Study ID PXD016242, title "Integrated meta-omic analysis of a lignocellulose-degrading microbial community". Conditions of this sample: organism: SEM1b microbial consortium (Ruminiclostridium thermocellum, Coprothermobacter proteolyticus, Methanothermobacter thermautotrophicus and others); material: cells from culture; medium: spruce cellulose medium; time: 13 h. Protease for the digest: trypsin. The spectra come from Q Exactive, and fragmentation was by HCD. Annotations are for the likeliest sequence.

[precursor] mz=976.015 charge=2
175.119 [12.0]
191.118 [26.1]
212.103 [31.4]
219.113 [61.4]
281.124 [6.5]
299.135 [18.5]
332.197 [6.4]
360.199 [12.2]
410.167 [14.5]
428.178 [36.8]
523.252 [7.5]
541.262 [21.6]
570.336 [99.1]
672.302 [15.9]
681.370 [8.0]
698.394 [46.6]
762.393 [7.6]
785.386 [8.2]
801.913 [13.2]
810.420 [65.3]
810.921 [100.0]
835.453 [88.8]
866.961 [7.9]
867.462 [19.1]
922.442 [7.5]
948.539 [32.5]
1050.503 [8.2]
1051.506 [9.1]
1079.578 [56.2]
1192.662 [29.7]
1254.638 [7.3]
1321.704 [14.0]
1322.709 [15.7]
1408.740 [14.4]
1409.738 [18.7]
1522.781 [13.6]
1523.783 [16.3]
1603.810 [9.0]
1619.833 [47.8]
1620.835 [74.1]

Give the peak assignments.
ion	m/z
y_1	175.119
a_2	191.118
internal-PN	212.103
b_2	219.113
internal-PNS-18	281.124
internal-PNS	299.135
b_3	332.197
y_4	360.199
internal-PNSE	428.178
internal-PNSEI	541.262
y_6	570.336
internal-PNSEIM	672.302
y_7-17	681.370
y_7	698.394
y_15-17^2	801.913
y_15^2	810.420
y_15^2 13C	810.921
y_8	835.453
y_16^2	866.961
y_9	948.539
y_10	1079.578
y_11	1192.662
y_12	1321.704
y_12 13C	1322.709
y_13	1408.740
y_13 13C	1409.738
y_14	1522.781
y_14 13C	1523.783
y_15	1619.833
y_15 13C	1620.835

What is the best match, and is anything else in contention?
FALPNSEIMIHQPLGGAR (99%)

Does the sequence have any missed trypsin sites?
No missed cleavages.